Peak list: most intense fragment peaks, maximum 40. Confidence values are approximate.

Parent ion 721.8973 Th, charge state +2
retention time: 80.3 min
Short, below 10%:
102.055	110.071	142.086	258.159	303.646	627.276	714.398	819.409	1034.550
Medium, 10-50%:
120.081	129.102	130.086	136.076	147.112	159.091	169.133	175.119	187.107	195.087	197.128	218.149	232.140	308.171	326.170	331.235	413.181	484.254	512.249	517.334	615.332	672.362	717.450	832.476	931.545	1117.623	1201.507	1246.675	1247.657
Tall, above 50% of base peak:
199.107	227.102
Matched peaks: 147.11 y1, 218.15 y2, 331.24 y3, 517.33 y4, 717.45 y6, 832.48 y7, 931.55 y8, 1117.62 y9, 1246.68 y10, 672.36 y11^2+, 197.13 b2, 326.17 b3, 512.25 b4, 129.10 y1-18, 130.09 y1-17, 169.13 a2, 484.25 a4, 199.11 PE-28 internal, 227.10 PE internal, 413.18 PEW internal, 627.28 PEWVD internal, 102.06 imm(E), 159.09 imm(W)
Top candidate: VPEWVDTVK(+58.01)LAK
How sure: 0.75
Observed mass: 1441.780 Da

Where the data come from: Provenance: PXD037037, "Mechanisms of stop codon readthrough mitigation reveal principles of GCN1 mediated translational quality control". Species listed for the study: Caenorhabditis elegans and Homo sapiens. Proteolytic enzyme: trypsin. The instrument was Q Exactive HF, and the fragmentation method was HCD.